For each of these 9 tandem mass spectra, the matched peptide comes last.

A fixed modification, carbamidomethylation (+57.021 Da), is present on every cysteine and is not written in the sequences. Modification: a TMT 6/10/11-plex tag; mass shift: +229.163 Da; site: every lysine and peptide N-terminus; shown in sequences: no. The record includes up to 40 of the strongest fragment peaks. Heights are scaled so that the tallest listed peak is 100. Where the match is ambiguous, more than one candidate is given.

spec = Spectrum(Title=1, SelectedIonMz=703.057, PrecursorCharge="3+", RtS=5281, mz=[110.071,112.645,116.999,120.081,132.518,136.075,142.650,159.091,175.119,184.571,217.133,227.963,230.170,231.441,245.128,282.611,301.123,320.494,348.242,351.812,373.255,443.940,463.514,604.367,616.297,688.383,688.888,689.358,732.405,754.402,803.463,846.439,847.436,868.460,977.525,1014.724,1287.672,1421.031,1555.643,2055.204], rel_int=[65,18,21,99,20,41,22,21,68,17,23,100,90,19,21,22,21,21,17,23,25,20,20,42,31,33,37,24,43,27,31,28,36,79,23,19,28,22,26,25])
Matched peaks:
| m/z | ion |
|---|---|
| 175.119 | y1+ |
| 373.255 | y3+ |
| 732.405 | y6+ |
| 847.436 | y7+ |
| 1287.672 | y11+ |
| 846.439 | y14++ |
| 688.383 | b10++ |
| 803.463 | b5-NH3+ |
| 120.081 | F immonium |
| 230.170 | tag ion |
| 688.888 | b10++ iso1 |
Likeliest peptide: SVTFRPFPVDMLDVVR
Match confidence: 90%
Bonds covered: 6 of 15; From protein: Dusky (dy, Q9VYU7); Location: 365-380; Organism: Drosophila melanogaster; Stretches of unproven order: S1-V2, T3-R5, P6-V9, M11-D13

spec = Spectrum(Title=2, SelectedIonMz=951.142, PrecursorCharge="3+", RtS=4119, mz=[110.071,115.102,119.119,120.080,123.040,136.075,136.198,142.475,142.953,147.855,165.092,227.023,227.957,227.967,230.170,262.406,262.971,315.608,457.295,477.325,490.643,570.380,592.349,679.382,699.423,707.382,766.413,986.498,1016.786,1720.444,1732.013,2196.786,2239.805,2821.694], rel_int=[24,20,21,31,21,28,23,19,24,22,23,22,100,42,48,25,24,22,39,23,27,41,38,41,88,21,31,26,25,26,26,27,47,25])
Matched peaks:
| m/z | ion |
|---|---|
| 477.325 | y2+ |
| 592.349 | y3+ |
| 679.382 | y4+ |
| 766.413 | y5+ |
| 986.498 | y7+ |
| 457.295 | b2+ |
| 570.380 | b3+ |
| 699.423 | b4+ |
| 120.080 | F immonium |
| 136.075 | Y immonium |
| 230.170 | tag ion |
Likeliest peptide: NLIEPNFSGGYNQTTGYSSDTK
Match confidence: 90%
Bonds covered: 8 of 21; From protein: Presequence protease, mitochondrial (CG3107, Q9V9E3); Location: 389-410; Organism: Drosophila melanogaster; Stretches of unproven order: N1-L2, P5-T15, G16-Y17, T21-K22

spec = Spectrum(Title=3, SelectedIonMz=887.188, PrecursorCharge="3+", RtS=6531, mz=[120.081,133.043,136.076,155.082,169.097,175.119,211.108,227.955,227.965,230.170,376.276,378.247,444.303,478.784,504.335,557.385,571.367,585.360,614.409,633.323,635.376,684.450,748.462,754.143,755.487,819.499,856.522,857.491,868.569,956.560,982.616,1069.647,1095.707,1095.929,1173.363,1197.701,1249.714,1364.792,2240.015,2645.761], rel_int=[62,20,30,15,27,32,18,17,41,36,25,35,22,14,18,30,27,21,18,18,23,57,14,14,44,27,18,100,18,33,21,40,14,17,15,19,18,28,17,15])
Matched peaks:
| m/z | ion |
|---|---|
| 376.276 | y1+ |
| 504.335 | y2+ |
| 635.376 | y3+ |
| 748.462 | y4+ |
| 819.499 | y5+ |
| 1249.714 | y9+ |
| 571.367 | b3+ |
| 684.450 | b4+ |
| 755.487 | b5+ |
| 868.569 | b6+ |
| 982.616 | b7+ |
| 1095.707 | b8+ |
| 136.076 | Y immonium |
| 230.170 | tag ion |
Likeliest peptide: EVLIALNLVSEPAYVALMQK
Match confidence: 99%
Bonds covered: 12 of 19; From protein: Ubiquitin carboxyl-terminal hydrolase MINDY-3 homolog (mindy3, Q9VWN5); Location: 446-465; Organism: Drosophila melanogaster; Stretches of unproven order: E1-L3, V9-E11, P12-V15

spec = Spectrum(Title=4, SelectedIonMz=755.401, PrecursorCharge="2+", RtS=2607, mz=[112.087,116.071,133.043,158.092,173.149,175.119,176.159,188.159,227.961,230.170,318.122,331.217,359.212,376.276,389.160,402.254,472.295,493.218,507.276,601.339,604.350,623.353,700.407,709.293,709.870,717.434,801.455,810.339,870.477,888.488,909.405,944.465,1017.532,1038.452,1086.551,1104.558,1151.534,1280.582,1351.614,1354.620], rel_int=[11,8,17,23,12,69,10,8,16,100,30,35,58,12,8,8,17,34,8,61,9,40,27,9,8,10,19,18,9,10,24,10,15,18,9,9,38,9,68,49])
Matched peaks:
| m/z | ion |
|---|---|
| 175.119 | y1+ |
| 331.217 | b1+ |
| 402.254 | b2+ |
| 604.350 | b4+ |
| 717.434 | b5+ |
| 158.092 | y1-NH3+ |
| 112.087 | R-NH3 immonium |
| 230.170 | tag ion |
Likeliest peptide: TATTLMNAQSSR
Match confidence: 90%
Bonds covered: 5 of 11; From protein: Kinesin-like protein Klp61F (Klp61F, P46863); Location: 219-230; Organism: Drosophila melanogaster; Stretches of unproven order: M6-S11

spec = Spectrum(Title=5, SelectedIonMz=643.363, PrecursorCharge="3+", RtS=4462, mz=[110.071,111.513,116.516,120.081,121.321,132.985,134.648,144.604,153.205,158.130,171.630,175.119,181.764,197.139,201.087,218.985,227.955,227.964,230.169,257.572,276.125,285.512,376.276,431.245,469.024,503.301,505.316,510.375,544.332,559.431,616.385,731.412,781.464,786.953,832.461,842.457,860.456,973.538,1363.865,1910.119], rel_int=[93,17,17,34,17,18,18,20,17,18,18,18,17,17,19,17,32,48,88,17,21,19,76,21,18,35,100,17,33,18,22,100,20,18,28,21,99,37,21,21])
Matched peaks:
| m/z | ion |
|---|---|
| 376.276 | y1+ |
| 505.316 | y2+ |
| 842.457 | y5+ |
| 503.301 | b3+ |
| 616.385 | b4+ |
| 731.412 | b5+ |
| 860.456 | b6+ |
| 973.538 | b7+ |
| 832.461 | a6+ |
| 201.087 | int EA |
| 110.071 | H immonium |
| 230.169 | tag ion |
Likeliest peptide: ATTLDEILEAHEK
Match confidence: 99%
Bonds covered: 8 of 12; From protein: Gamma-tubulin complex component 3 (Grip91, Q9XYP8); Location: 736-748; Organism: Drosophila melanogaster; Stretches of unproven order: A1-T3, E9-H11

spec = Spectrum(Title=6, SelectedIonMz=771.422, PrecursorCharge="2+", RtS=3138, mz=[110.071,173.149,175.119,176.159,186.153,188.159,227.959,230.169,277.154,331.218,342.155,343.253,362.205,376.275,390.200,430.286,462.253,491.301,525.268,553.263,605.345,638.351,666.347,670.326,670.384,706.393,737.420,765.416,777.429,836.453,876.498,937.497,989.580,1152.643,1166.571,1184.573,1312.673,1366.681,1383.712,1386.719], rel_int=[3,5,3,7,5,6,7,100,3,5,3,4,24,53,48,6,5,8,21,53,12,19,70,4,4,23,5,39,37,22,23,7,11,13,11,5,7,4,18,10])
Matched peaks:
| m/z | ion |
|---|---|
| 376.275 | y1+ |
| 491.301 | y2+ |
| 605.345 | y3+ |
| 706.393 | y4+ |
| 777.429 | y5+ |
| 876.498 | y6+ |
| 989.580 | y7+ |
| 1152.643 | y8+ |
| 390.200 | b1+ |
| 553.263 | b2+ |
| 666.347 | b3+ |
| 765.416 | b4+ |
| 836.453 | b5+ |
| 937.497 | b6+ |
| 1166.571 | b8+ |
| 362.205 | a1+ |
| 525.268 | a2+ |
| 638.351 | a3+ |
| 737.420 | a4+ |
| 277.154 | int YI |
| 230.169 | tag ion |
Likeliest peptide: CYIVATNDK
Match confidence: 99%
Bonds covered: 8 of 8; From protein: rRNA-processing protein FCF1 homolog (Bka, Q9VL75); Location: 157-165; Organism: Drosophila melanogaster; Stretches of unproven order: none

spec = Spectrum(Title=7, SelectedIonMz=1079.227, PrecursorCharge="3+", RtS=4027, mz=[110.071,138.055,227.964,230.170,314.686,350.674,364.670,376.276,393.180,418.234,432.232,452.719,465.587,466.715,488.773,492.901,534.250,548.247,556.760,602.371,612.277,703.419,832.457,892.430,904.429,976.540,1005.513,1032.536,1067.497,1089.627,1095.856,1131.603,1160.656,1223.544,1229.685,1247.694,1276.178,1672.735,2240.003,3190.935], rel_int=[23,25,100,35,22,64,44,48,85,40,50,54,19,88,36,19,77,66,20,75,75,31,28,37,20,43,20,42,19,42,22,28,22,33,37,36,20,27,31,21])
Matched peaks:
| m/z | ion |
|---|---|
| 376.276 | y1+ |
| 602.371 | y3+ |
| 703.419 | y4+ |
| 832.457 | y5+ |
| 1032.536 | y7+ |
| 1131.603 | y8+ |
| 432.232 | b6++ |
| 976.540 | b7+ |
| 488.773 | b7++ |
| 1089.627 | b8+ |
| 1160.656 | b9+ |
| 1247.694 | b10+ |
| 1229.685 | b10-H2O+ |
| 110.071 | H immonium |
| 230.170 | tag ion |
Likeliest peptide: EHNGPVLIASPAGGM[Oxidation]DIEAVAEETPEK
Match confidence: 90%
Bonds covered: 11 of 26; Stretches of unproven order: E1-V6, P11-A19, A21-E22, P25-E26

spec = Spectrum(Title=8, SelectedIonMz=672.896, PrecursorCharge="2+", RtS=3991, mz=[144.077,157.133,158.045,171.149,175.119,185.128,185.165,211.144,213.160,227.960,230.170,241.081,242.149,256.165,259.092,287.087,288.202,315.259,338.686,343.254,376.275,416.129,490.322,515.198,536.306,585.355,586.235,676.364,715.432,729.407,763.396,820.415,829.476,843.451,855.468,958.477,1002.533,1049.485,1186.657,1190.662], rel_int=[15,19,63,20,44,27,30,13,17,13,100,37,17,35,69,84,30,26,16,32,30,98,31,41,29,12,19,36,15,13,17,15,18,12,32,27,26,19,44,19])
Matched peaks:
| m/z | ion |
|---|---|
| 175.119 | y1+ |
| 288.202 | y2+ |
| 855.468 | y7+ |
| 1002.533 | y8+ |
| 343.254 | b1+ |
| 490.322 | b2+ |
| 715.432 | b4+ |
| 829.476 | b5+ |
| 315.259 | a1+ |
| 230.170 | tag ion |
Likeliest peptide: IFPQNVEIR
Match confidence: 99%
Bonds covered: 6 of 8; Stretches of unproven order: P3-Q4, V6-E7

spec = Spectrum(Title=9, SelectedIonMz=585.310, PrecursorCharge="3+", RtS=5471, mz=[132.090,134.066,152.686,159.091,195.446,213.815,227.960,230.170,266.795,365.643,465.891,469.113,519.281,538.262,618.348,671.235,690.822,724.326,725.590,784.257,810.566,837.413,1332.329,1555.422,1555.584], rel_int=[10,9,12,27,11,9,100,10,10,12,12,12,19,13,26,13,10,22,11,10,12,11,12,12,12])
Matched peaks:
| m/z | ion |
|---|---|
| 538.262 | y4+ |
| 724.326 | y6+ |
| 837.413 | y7+ |
| 519.281 | b3+ |
| 618.348 | b4+ |
| 159.091 | W immonium |
| 230.170 | tag ion |
Likeliest peptide: ASMVWIIGEYAER
Match confidence: 90%
Bonds covered: 5 of 12; From protein: AP complex subunit beta (AP-1-2beta, Q24253); Location: 447-459; Organism: Drosophila melanogaster; Stretches of unproven order: A1-M3, W5-I6, G8-E9, Y10-R13

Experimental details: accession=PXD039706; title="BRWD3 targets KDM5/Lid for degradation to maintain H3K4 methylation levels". The sample was taken from Drosophila melanogaster. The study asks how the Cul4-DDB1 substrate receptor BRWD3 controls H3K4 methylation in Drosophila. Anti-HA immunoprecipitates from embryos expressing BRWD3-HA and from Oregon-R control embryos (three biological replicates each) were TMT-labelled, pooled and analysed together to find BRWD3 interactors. The sample: material: embryos; time: 18-24 h after egg laying; extract: anti-HA immunoprecipitation; mixed conditions: BRWD3-HA IP and Oregon-R control IP, 3 replicates each. Proteolysis: trypsin. Recorded with HCD fragmentation (instrument: Orbitrap Fusion).